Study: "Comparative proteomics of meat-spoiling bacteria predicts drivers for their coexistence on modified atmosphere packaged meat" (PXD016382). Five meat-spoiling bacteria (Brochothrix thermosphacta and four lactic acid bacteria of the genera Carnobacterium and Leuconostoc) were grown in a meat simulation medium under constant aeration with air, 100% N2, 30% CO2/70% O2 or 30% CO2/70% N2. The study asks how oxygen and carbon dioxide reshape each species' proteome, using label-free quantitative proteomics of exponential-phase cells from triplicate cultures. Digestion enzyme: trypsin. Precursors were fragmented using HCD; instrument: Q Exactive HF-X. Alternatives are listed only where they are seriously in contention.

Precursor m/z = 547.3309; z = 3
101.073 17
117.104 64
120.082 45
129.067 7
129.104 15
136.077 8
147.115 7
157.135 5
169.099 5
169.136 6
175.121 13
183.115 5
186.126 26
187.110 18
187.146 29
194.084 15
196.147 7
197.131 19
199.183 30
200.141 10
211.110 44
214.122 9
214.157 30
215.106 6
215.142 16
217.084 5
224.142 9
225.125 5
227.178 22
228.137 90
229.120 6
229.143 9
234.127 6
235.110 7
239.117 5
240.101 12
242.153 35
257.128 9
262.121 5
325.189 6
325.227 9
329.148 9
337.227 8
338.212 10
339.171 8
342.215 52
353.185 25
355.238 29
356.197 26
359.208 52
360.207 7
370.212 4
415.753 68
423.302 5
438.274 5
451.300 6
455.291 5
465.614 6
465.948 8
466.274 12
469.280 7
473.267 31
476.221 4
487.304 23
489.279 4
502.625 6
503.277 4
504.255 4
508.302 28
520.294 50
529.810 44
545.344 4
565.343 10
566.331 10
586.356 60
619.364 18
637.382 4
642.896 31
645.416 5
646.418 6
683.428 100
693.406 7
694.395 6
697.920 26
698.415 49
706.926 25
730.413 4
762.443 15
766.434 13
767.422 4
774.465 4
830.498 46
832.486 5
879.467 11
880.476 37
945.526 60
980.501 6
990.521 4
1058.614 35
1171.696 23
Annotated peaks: 101.073 (Q immonium), 120.082 (F immonium), 169.136 (int(PV-CO)), 175.121 (y1), 197.131 (int(PV)), 199.183 (int(LL-CO)), 200.141 (a2), 211.110 (b2-NH3), 214.157 (int(QL-CO)), 227.178 (int(LL)), 228.137 (b2), 229.120 (int(ID)), 229.143 (b2 iso1), 242.153 (int(QL)), 257.128 (int(QQ)), 325.227 (int(PVK)), 339.171 (b3-NH3), 342.215 (y6 2+), 355.238 (int(QLL)), 356.197 (b3), 359.208 (y3), 370.212 (int(QQL)), 415.753 (y7 2+), 455.291 (int(LLID)), 469.280 (b4), 473.267 (y8 2+), 487.304 (y4), 489.279 (int(LIDF)), 529.810 (y9 2+), 565.343 (b5-NH3), 586.356 (y10 2+), 642.896 (y11 2+), 683.428 (y6), 697.920 (y12-H2O 2+), 698.415 (y12-NH3 2+), 706.926 (y12 2+), 762.443 (y13-NH3 2+), 830.498 (y7), 945.526 (y8), 1058.614 (y9), 1171.696 (y10)
Putative peptide: VQQLLIDFPVKPSR
Assignment confidence: almost certain
Not ruled out: none in contention
Mass error: +15.3 ppm; Matched intensity: 65%; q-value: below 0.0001; Observed mass: 1638.971 Da; Order taken from the database: V1-Q2, P9-V10, P12-S13